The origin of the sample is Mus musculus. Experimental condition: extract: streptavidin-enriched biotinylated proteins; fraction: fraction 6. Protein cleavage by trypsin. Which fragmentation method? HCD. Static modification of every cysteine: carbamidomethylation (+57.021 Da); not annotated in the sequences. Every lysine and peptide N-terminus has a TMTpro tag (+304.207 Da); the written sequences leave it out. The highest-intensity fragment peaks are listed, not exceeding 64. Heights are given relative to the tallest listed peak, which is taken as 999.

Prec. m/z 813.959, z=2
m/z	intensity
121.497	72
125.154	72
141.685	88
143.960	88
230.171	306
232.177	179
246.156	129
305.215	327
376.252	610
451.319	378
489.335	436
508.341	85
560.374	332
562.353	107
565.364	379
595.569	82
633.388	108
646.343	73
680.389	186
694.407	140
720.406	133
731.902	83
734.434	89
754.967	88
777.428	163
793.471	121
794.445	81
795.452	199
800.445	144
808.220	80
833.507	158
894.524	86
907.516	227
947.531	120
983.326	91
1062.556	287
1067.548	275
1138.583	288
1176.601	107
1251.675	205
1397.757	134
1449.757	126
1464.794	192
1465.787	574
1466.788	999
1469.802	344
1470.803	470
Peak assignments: 451.319 y1 | 565.364 y2 | 680.389 y3 | 793.471 y4 | 907.516 y6 | 1067.548 y7 | 1138.583 y8 | 1251.675 y9 | 376.252 b1 | 489.335 b2 | 560.374 b3 | 720.406 b4 | 777.428 b5 | 947.531 b7 | 1062.556 b8 | 1176.601 b9 | 305.215 tag ion
Best hit: AIACGGLDNK
Estimated probability: 99%
Modified residues: only the fixed ones; Calculated mass: 1625.9056 Da; Protein: Guanine nucleotide-binding protein subunit beta-5 (Gnb5, P62881)